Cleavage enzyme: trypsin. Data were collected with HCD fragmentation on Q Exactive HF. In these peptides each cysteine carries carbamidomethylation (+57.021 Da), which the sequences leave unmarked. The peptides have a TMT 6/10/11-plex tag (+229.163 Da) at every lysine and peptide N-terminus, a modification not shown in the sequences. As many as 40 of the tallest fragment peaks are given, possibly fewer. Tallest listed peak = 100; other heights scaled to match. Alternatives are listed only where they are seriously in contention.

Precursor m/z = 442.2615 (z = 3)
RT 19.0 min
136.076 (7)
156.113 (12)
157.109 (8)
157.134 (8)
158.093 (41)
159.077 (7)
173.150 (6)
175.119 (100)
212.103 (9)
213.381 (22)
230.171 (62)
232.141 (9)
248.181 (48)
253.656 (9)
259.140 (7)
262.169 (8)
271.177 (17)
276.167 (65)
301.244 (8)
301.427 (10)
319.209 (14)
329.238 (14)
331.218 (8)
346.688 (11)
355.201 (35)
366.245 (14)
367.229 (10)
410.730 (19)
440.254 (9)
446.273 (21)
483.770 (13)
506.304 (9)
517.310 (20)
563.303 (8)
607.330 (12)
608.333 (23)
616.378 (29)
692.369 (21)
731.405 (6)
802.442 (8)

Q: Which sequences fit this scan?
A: HRADVASALR
Match confidence: firm, 99%

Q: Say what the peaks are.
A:
m/z 157.109: y(1)-H2O
m/z 158.093: y(1)-NH3
m/z 159.077: AS internal
m/z 175.119: y(1)
m/z 230.171: tag ion
m/z 253.656: b(2)-NH3 2+
m/z 262.169: b(2) 2+
m/z 271.177: y(2)-NH3
m/z 346.688: b(4)-NH3 2+
m/z 355.201: b(4) 2+
m/z 367.229: b(1)
m/z 440.254: b(6) 2+
m/z 446.273: y(4)
m/z 483.770: b(7) 2+
m/z 506.304: b(2)-NH3
m/z 517.310: y(5)
m/z 616.378: y(6)
m/z 692.369: b(4)-NH3
m/z 731.405: y(7)
m/z 802.442: y(8)

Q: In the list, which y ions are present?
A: y1, y4, y5, y6, y7 and y8.

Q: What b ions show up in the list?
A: b1, b2, b4, b6 and b7.

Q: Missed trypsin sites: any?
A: 1 found, after R2.

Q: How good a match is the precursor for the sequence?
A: With a calculated m/z of 442.2598, the error comes to +4.0 ppm.